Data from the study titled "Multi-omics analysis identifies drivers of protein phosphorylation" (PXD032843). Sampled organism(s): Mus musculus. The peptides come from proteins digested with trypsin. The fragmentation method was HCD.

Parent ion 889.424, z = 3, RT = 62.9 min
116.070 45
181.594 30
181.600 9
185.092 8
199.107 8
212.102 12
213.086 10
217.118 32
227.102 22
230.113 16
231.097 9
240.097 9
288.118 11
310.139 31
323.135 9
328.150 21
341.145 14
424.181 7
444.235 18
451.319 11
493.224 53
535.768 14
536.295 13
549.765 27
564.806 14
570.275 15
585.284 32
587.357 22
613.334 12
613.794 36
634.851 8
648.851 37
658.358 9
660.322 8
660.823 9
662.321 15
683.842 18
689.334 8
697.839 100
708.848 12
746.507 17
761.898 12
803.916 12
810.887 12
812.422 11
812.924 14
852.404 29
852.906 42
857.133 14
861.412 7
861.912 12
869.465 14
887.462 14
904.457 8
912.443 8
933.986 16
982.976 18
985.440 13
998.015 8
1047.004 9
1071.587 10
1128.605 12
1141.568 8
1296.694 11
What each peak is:
116.07: y_1
217.12: y_2
985.44: b_6
493.22: b_6²⁺
549.77: b_7²⁺
585.28: b_8²⁺
613.79: b_9²⁺
662.32: b_10²⁺
697.84: b_11²⁺
810.89: b_13²⁺
861.41: b_14²⁺
199.11: y_2-H2O
587.36: b_3-H3PO4
852.40: b_5-H2O
887.46: b_6-H3PO4
444.24: b_6-H3PO4²⁺
1071.59: b_8-H3PO4
536.30: b_8-H3PO4²⁺
1128.61: b_9-H3PO4
564.81: b_9-H3PO4²⁺
613.33: b_10-H3PO4²⁺
1296.69: b_11-H3PO4
648.85: b_11-H3PO4²⁺
761.90: b_13-H3PO4²⁺
812.42: b_14-H3PO4²⁺
212.10: internal QT-H2O
213.09: internal ET-H2O
227.10: internal PE
230.11: internal QT
231.10: internal ET
288.12: internal TEG
310.14: internal PET-H2O
328.15: internal PET
570.28: internal PETLE
812.92: b_14-H3PO4²⁺+i
861.91: b_14²⁺+i
Potential peptides:
  (tmtpro)-RGS(ph)GQDLAGPAPETLEQTEGATP: 99%
Molecular formula: C102[13C]7H178N29[15N]2O44P
Cleavages seen: 10 of 22
Protein match: 3',5'-cyclic-AMP phosphodiesterase 7B (Pde7b, Q9QXQ1)
Location: 424-446
Observed mass: 2665.250 Da